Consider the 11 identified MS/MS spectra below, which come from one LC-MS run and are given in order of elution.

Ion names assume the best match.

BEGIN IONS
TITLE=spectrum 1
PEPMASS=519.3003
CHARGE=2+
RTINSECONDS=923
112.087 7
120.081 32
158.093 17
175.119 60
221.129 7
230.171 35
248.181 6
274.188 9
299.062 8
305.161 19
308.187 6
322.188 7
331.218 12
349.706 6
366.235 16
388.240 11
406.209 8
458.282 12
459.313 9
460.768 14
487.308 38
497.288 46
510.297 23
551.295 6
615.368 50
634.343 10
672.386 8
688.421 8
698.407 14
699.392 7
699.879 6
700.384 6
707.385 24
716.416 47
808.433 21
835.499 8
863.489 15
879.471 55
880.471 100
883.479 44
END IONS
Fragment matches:
imm. R-NH3 112.087
imm. F 120.081
y1-NH3 158.093
y1 175.119
intact tag 230.171
y2-NH3 305.161
y2 322.188
b1 331.218
b2 388.240
y3-NH3 406.209
a3 459.313
b3 487.308
parent-H2O++ 510.297
y4 551.295
b4 615.368
a5 688.421
b5-H2O 698.407
b5-NH3 699.392
y6 707.385
b5 716.416
b6 863.489
Interpretation: (+229.16)-TGVQTFR, 99%
Cleavages seen: 6 of 6 | Species: Homo sapiens

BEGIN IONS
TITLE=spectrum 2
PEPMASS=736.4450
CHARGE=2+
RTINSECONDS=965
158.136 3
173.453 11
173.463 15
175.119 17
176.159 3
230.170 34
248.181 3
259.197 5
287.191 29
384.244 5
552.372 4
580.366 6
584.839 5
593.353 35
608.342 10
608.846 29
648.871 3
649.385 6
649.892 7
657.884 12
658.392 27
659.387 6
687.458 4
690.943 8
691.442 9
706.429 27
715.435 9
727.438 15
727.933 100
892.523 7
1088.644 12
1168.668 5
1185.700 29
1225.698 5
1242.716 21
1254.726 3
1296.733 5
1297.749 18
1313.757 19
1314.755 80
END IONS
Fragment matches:
y1 175.119
intact tag 230.170
a1 259.197
b1 287.191
b2 384.244
a4 552.372
b4 580.366
y8-NH3++ 584.839
y8++ 593.353
b8++ 649.385
b8++ 13C 649.892
parent-H2O++ 727.438
parent-NH3++ 727.933
y5 892.523
y7 1088.644
y8-NH3 1168.668
y8 1185.700
Interpretation: (+229.16)-GPPVSC(+57.02)IK(+229.16)R, 98%
Cleavages seen: 4 of 8 | Species: Homo sapiens

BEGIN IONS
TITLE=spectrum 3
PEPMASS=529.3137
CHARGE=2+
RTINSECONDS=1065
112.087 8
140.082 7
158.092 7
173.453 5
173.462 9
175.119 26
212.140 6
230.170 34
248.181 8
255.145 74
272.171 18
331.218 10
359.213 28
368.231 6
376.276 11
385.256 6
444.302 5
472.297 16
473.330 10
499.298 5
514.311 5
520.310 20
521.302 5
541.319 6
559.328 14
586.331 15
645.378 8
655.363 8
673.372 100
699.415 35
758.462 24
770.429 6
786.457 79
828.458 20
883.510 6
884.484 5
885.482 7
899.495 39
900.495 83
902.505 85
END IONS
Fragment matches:
imm. R-NH3 112.087
y1-NH3 158.092
y1 175.119
intact tag 230.170
y2-NH3 255.145
y2 272.171
a1 331.218
b1 359.213
y3-NH3 368.231
y3 385.256
a2 444.302
b2 472.297
y4 499.298
parent-H2O++ 520.310
b3-H2O 541.319
b3 559.328
y5 586.331
a4 645.378
b4-H2O 655.363
b4 673.372
y6 699.415
a5 758.462
b5 786.457
b6 883.510
Interpretation: (+229.16)-EISNLPR, 99%
Cleavages seen: 6 of 6 | Species: Homo sapiens

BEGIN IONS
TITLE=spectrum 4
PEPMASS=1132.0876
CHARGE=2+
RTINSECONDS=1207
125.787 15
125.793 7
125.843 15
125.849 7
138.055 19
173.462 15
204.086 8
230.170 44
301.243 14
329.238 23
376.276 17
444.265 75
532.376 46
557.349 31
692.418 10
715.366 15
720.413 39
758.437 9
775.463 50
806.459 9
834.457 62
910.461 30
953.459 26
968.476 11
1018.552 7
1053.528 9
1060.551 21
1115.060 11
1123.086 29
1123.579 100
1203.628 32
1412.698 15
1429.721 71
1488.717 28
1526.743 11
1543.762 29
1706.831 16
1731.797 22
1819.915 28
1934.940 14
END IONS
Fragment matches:
intact tag 230.170
a1 301.243
b1 329.238
y1 376.276
b2 444.265
y2 532.376
b3 557.349
a4 692.418
y10++ 715.366
b4 720.413
y4-NH3 758.437
y4 775.463
a5 806.459
b5 834.457
y13++ 910.461
y6 1018.552
b7 1060.551
parent-H2O++ 1123.086
parent-NH3++ 1123.579
y8 1203.628
y10-NH3 1412.698
y10 1429.721
b11 1488.717
y11-NH3 1526.743
y11 1543.762
y12 1706.831
b13 1731.797
y13 1819.915
y14 1934.940
Interpretation: (+229.16)-VDLYNPEGQQDQDRK(+229.16), 99%
Cleavages seen: 10 of 14 | Species: Homo sapiens

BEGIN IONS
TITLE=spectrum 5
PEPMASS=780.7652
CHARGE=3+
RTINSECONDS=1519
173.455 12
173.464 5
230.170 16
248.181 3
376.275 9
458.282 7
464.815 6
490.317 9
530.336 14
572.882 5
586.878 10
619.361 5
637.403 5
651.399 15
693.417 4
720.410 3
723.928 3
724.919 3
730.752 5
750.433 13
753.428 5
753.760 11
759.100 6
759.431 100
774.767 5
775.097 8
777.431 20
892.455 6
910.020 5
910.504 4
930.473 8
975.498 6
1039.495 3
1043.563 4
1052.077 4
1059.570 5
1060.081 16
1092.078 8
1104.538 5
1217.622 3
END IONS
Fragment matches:
intact tag 230.170
y1 376.275
b2 458.282
b4++ 464.815
y2 490.317
b5++ 530.336
b6++ 586.878
y3 619.361
b7++ 651.399
y4 720.410
b8++ 724.919
parent-CH4SO+++ 759.431
parent-H2O+++ 774.767
parent-H2O+++ 13C 775.097
y5 777.431
y6 892.455
y7-CH4SO 975.498
y7 1039.495
y8-CH4SO 1104.538
y9-CH4SO 1217.622
Interpretation: (+229.16)-IDK(+229.16)LMIEM(+15.99)DGTENK(+229.16), 99%
Cleavages seen: 11 of 13 | Species: Homo sapiens

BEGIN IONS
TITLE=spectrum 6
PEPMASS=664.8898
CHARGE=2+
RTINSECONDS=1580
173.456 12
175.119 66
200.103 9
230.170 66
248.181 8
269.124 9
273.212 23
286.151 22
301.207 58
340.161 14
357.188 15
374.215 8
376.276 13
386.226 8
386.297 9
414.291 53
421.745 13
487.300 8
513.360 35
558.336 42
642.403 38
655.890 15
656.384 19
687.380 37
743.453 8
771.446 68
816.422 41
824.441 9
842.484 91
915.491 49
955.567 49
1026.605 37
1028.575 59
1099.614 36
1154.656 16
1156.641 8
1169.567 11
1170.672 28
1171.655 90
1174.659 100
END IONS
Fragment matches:
y1 175.119
internal AQ 200.103
intact tag 230.170
a1 273.212
y2-NH3 286.151
b1 301.207
y3-NH3 357.188
y3 374.215
a2 386.297
b2 414.291
y4 487.300
b3 513.360
y5 558.336
b4 642.403
parent-H2O++ 655.890
parent-NH3++ 656.384
y6 687.380
a5 743.453
b5 771.446
y7 816.422
b6 842.484
y8 915.491
b7 955.567
b8 1026.605
y9 1028.575
b9 1154.656
Interpretation: (+229.16)-ALVEEALAQR, 99%
Cleavages seen: 9 of 9 | Species: Homo sapiens

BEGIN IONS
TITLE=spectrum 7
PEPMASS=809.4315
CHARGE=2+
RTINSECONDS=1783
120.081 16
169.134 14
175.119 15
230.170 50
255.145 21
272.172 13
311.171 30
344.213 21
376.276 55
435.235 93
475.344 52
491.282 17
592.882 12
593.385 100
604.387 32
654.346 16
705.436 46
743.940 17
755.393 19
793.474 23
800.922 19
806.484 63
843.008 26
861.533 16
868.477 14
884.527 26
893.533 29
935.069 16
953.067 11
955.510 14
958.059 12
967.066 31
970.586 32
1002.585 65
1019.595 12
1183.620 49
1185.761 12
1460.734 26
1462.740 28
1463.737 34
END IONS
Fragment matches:
imm. F 120.081
y1 175.119
intact tag 230.170
y2-NH3 255.145
y2 272.172
b1 344.213
y3 435.235
b2 491.282
b3 654.346
b4 755.393
parent-NH3++ 800.922
b5 868.477
b6 955.510
b8 1183.620
Interpretation: (+229.16)-NFYTLSIDYPR, 99%
Cleavages seen: 9 of 10 | Species: Homo sapiens

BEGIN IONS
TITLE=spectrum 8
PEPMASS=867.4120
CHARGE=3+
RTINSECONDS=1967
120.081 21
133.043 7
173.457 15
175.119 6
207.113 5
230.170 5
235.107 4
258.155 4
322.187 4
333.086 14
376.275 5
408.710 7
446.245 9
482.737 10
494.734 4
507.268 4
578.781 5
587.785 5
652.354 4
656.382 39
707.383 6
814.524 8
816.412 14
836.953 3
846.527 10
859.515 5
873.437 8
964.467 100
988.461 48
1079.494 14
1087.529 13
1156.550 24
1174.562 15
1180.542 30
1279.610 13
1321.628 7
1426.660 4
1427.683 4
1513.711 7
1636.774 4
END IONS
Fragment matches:
imm. F 120.081
imm. C(cam) 133.043
y1 175.119
internal SF-CO 207.113
intact tag 230.170
internal SF 235.107
y2 322.187
internal C(+57.02)GD 333.086
b2 446.245
y8++ 482.737
y4 507.268
b4 656.382
y6 707.383
b5 816.412
b6 873.437
y8 964.467
b7 988.461
y9 1079.494
b8 1087.529
b9-H2O 1156.550
b9 1174.562
y10 1180.542
y11 1279.610
b10 1321.628
y13 1513.711
b13 1636.774
Interpretation: (+229.16)-ESPLC(+57.02)GDVSFVTDPC(+57.02)SLNAFR, 99%
Cleavages seen: 15 of 20 | Species: Homo sapiens

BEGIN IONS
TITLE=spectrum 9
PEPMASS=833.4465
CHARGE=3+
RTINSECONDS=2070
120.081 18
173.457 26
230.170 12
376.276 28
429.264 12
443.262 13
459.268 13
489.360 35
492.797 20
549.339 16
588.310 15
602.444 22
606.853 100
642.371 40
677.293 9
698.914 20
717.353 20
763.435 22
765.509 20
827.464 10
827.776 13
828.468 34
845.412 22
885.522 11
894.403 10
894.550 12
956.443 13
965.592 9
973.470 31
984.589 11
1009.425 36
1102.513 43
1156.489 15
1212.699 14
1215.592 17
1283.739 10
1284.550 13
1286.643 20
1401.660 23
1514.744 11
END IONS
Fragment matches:
intact tag 230.170
b6++ 443.262
y4 459.268
b7++ 492.797
b8++ 549.339
y5 588.310
b9++ 606.853
b10++ 642.371
b11++ 698.914
y6 717.353
b12++ 763.435
b13++ 827.464
parent-NH3+++ 827.776
y7 845.412
b6 885.522
y8-NH3 956.443
y8 973.470
b7 984.589
y9 1102.513
b9 1212.699
y10 1215.592
b10 1283.739
y11 1286.643
y12 1401.660
y13 1514.744
Interpretation: (+229.16)-RTPMGIVLDALEQQEEGINR, 99%
Cleavages seen: 11 of 19 | Species: Homo sapiens

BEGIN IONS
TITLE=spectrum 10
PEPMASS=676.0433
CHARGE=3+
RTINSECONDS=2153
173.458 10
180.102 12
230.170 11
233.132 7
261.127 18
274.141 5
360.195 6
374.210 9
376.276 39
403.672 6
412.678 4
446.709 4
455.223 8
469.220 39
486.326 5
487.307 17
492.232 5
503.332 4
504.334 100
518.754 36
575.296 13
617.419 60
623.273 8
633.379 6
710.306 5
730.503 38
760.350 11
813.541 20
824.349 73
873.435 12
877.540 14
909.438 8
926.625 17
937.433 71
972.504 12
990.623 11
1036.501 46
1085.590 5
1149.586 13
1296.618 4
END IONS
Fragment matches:
intact tag 230.170
internal LM(+15.99)-CO 233.132
internal LM(+15.99) 261.127
internal VLM(+15.99) 360.195
internal LM(+15.99)L 374.210
y1 376.276
y2-H2O 486.326
y2-NH3 487.307
b2 492.232
y2 504.334
y3 617.419
b3 623.273
b4 710.306
y4 730.503
b5-CH4SO 760.350
y5-CH4SO 813.541
b5 824.349
b6-CH4SO 873.435
y5 877.540
a6 909.438
y6-CH4SO 926.625
b6 937.433
b7-CH4SO 972.504
y6 990.623
b7 1036.501
b8-CH4SO 1085.590
b8 1149.586
b9 1296.618
Interpretation: (+229.16)-M(+15.99)DMSNIVLM(+15.99)LIQK(+229.16), 98%
Cleavages seen: 11 of 12 | Species: Homo sapiens

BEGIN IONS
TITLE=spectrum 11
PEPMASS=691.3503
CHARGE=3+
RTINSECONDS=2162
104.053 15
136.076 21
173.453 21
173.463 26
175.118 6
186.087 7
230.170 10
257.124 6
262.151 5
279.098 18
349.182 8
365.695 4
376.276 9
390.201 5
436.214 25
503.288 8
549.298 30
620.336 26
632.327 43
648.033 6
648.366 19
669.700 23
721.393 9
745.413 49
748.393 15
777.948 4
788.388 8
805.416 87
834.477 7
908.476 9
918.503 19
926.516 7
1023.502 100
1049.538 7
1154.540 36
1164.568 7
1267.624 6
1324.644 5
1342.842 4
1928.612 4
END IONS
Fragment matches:
imm. M 104.053
imm. Y 136.076
y1 175.118
internal GQ 186.087
intact tag 230.170
internal GQA 257.124
y2 262.151
internal YD 279.098
y3 349.182
y7-H2O++ 365.695
b1 390.201
y4 436.214
b2 503.288
y5 549.298
y6 620.336
b3 632.327
b4 745.413
y7 748.393
y8-NH3 788.388
y8 805.416
b5 908.476
y9 918.503
b6 1023.502
y10 1049.538
b7 1154.540
y11 1164.568
b8 1267.624
b9 1324.644
Interpretation: (+229.16)-C(+57.02)LEIYDMIGQAISSSR, 99%
Cleavages seen: 15 of 15 | Species: Homo sapiens

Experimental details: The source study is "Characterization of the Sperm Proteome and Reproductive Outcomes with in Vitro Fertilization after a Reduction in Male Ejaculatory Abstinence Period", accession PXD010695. organism=Homo sapiens. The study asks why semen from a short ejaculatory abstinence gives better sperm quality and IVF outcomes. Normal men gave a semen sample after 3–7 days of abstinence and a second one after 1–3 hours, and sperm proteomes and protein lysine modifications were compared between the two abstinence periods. Sample conditions: material: sperm from semen; clinical group: normal. Enzymatic digestion was performed using trypsin. How were the spectra acquired? On Orbitrap Fusion, using HCD.